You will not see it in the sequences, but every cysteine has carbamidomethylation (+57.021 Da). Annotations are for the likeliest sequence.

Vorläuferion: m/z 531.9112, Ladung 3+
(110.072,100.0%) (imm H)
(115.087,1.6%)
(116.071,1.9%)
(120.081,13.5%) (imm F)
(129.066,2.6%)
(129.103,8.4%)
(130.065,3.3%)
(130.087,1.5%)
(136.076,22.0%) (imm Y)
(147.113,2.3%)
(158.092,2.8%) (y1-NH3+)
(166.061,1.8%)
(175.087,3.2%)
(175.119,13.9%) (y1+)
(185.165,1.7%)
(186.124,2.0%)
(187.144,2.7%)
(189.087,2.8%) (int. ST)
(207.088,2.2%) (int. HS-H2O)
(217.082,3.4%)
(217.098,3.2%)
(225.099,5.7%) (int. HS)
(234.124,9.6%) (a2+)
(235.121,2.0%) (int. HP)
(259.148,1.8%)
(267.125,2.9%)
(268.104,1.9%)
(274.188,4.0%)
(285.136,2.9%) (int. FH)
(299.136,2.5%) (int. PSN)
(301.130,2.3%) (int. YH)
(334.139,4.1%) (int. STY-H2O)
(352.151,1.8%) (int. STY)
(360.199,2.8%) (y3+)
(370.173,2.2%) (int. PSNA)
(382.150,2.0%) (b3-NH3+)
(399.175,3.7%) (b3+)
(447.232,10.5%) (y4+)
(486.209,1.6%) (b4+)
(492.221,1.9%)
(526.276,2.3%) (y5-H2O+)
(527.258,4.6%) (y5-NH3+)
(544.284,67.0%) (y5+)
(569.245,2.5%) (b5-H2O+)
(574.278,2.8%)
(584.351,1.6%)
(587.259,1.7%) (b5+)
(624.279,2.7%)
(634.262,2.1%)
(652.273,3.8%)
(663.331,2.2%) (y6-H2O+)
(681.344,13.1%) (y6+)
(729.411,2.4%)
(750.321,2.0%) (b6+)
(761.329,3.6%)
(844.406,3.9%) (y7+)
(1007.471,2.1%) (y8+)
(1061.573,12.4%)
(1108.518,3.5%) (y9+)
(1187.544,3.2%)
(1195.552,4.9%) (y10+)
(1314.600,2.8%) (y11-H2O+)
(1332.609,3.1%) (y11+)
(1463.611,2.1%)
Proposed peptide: NFHSTYYHPSNAR (very high, 99%)
PTMs: none
Elemental formula: C71H96N22O21
Monoisotopic mass: 1592.7120 Da
Mass error: -0.2 ppm
Share of listed intensity explained: 79%

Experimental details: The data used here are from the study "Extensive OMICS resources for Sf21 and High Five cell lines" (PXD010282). Species listed for the study: Spodoptera frugiperda and Trichoplusia ni. The proteins underwent trypsin digestion. Fragment m/z values are singly charged equivalents where a charge could be assigned, and as recorded otherwise.